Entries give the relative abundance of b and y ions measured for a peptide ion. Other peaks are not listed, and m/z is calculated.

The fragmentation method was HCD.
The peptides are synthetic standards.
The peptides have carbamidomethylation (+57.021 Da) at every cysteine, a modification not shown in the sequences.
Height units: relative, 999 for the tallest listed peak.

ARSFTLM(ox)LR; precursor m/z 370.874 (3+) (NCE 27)
158.092 26 b3 2+
175.119 275 y1
228.146 50 b2
274.665 58 y4 2+
282.150 90 b5 2+
288.203 390 y2
315.178 109 b3
325.189 30 y5 2+
338.692 13 b6 2+
435.238 999 y3
462.246 410 b4
548.323 369 y4
563.294 659 b5
649.370 98 y5
676.378 127 b6

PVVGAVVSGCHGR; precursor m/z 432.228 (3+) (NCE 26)
175.119 30 y1
185.103 11 y3 2+
197.128 573 b2
232.140 69 y2
265.119 27 y4 2+
293.629 61 y5 2+
296.197 120 b3
337.145 201 y6 2+
353.218 29 b4
369.199 87 y3
386.680 205 y7 2+
424.255 200 b5
436.214 169 y8 2+
471.732 137 y9 2+
500.243 574 y10 2+
523.324 249 b6
529.230 74 y4
532.271 19 b11 2+
549.777 999 y11 2+
586.251 268 y5
599.311 223 y12 2+
622.392 30 b7
673.283 687 y6
772.352 349 y7
871.420 52 y8
942.457 20 y9
999.479 64 y10

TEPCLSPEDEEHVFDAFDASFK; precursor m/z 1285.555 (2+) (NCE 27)
294.181 29 y2
381.213 42 y3
452.250 128 y4
488.181 34 b4
601.265 59 b5
688.297 105 b6
785.383 122 y7
900.410 42 y8
985.426 69 y17 2+
1041.968 34 y18 2+
1047.478 102 y9
1170.510 999 y20 2+
1283.605 66 y11
1424.563 41 b12
1523.632 55 b13
1541.691 84 y13
1785.727 47 b15
1882.813 181 y16

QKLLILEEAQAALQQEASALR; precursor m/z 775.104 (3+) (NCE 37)
175.119 559 y1
288.203 131 y2
359.240 121 y3
370.245 119 b3
446.272 257 y4
484.295 122 b8 2+
517.309 631 y5
519.813 183 b9 2+
596.413 136 b5
646.352 477 y6
774.410 856 y7
902.469 999 y8
1015.553 761 y9
1086.590 326 y10
1157.627 188 y11

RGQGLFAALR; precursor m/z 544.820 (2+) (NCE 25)
175.119 999 y1
365.703 69 b7 2+
401.222 143 b8 2+
512.294 84 b5
659.362 112 b6
730.399 148 b7
801.437 421 b8
914.521 827 b9
932.531 456 y9

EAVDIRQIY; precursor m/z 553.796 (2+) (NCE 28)
182.081 711 y1
201.087 393 b2
295.165 82 y2
300.155 169 b3
406.717 59 b7 2+
415.182 51 b4
453.756 64 y7 2+
579.325 968 y4
684.367 54 b6
692.409 426 y5
807.436 999 y6
812.426 188 b7
906.504 422 y7
925.510 146 b8
977.541 61 y8

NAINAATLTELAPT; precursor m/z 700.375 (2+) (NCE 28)
120.066 16 y1
186.087 48 b2
217.118 999 y2
288.155 71 y3
299.171 99 b3
413.214 6 b4
484.251 16 b5
555.289 26 b6
656.336 31 b7
769.420 34 b8
870.468 17 b9
916.499 6 y9
999.511 50 b10
1112.595 40 b11
1183.632 44 b12

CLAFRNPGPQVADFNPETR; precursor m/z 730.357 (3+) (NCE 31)
175.119 147 y1
251.635 28 y4 2+
274.122 558 b2
276.167 228 y2
345.159 423 b3
381.689 57 b6 2+
405.209 27 y3
430.216 21 b7 2+
458.727 167 b8 2+
492.228 33 b4
502.262 334 y4
507.253 82 b9 2+
571.282 275 b10 2+
616.305 209 y5
620.816 165 b11 2+
637.312 138 y11 2+
648.329 102 b5
656.335 31 b12 2+
713.848 26 b13 2+
714.349 189 y13 2+
762.372 405 b6
763.373 556 y6
771.371 25 y14 2+
787.383 19 b14 2+
849.421 204 y15 2+
878.400 427 y7
916.446 448 b8
922.956 327 y16 2+
949.437 760 y8
958.474 999 y17 2+
1015.016 63 y18 2+
1048.506 303 y9
1141.557 63 b10
1176.564 70 y10
1240.625 24 b11
1273.617 84 y11
1427.691 39 y13

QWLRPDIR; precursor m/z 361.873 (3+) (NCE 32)
175.119 167 y1
250.645 48 y4 2+
288.203 999 y2
292.669 1 b4 2+
315.145 2 b2
328.696 154 y5 2+
341.195 10 b5 2+
385.238 198 y6 2+
398.709 9 b6 2+
403.230 48 y3
455.251 14 b7 2+
478.277 36 y7 2+
500.283 147 y4
681.383 1 b5

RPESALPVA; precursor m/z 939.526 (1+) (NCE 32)
254.161 851 b2
286.176 380 y3
383.204 999 b3
470.236 178 b4
541.273 480 b5
654.357 894 b6
783.425 249 y8
850.478 712 b8